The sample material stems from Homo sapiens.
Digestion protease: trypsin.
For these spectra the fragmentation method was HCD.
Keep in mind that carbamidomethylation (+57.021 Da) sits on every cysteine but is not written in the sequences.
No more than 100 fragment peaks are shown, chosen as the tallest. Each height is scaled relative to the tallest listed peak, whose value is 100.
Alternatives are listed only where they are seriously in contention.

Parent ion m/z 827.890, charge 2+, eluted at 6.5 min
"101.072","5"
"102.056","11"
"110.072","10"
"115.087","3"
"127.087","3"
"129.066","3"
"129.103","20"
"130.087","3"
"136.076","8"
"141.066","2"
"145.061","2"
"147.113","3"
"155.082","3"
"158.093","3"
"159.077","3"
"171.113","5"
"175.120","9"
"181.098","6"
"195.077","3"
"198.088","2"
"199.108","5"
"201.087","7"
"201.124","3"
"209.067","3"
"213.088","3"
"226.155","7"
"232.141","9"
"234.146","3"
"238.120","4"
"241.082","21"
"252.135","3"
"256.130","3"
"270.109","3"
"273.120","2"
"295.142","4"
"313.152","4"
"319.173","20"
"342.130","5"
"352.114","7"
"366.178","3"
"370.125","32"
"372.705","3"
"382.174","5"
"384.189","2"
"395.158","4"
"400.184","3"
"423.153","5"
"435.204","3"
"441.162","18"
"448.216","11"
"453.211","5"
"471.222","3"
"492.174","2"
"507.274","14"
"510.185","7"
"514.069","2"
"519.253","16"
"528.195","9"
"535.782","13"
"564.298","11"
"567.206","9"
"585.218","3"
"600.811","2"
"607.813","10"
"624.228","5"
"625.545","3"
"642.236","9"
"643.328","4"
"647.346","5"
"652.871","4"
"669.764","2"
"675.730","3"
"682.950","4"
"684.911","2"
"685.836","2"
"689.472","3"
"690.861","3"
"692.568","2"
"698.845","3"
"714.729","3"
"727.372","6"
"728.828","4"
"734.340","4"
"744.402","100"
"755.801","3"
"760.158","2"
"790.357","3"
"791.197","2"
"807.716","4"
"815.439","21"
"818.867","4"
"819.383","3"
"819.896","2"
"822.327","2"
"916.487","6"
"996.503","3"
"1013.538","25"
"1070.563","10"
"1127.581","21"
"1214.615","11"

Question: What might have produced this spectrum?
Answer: [-17.0265]-QEEASGGPTAPKAESGR
Match confidence: 99%

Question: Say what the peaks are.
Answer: 175.120 is y1, 232.141 is y2, 319.173 is y3, 448.216 is y4, 519.253 is y5, 647.346 is y6, 744.402 is y7, 815.439 is y8, 916.487 is y9, 1013.538 is y10, 507.274 is y10++, 1070.563 is y11, 535.782 is y11++, 1127.581 is y12, 564.298 is y12++, 1214.615 is y13, 607.813 is y13++, 643.328 is y14++, 241.082 is b2, 370.125 is b3, 441.162 is b4, 528.195 is b5, 585.218 is b6, 642.236 is b7, 158.093 is y1-NH3, 727.372 is y7-NH3, 698.845 is y15-H2O++, 352.114 is b3-H2O, 423.153 is b4-H2O, 510.185 is b5-H2O, 567.206 is b6-H2O, 624.228 is b7-H2O, 822.327 is b9-H2O, 213.088 is a2, 342.130 is a3, 819.383 is p-NH3++, 127.087 is internal GP-CO, 141.066 is internal AS-H2O, 145.061 is internal SG, 155.082 is internal GP, 159.077 is internal AS, 171.113 is internal PT-CO, 181.098 is internal PT-H2O, 199.108 is internal PT, 201.087 is internal EA, 226.155 is internal PK, 238.120 is internal GPT-H2O, 256.130 is internal GPT, 273.120 is internal ASGG, 313.152 is internal GGPT, 101.072 is Imm-Q, 102.056 is Imm-E

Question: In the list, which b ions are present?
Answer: b2, b3, b4, b5, b6 and b7.

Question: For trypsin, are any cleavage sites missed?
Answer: 1 skipped, after K12.

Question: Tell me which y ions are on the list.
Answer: y1, y2, y3, y4, y5, y6, y7, y8, y9, y10, y11, y12, y13 and y14.

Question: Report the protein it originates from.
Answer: Vasodilator-stimulated phosphoprotein (VASP, P50552), residues 241 to 257.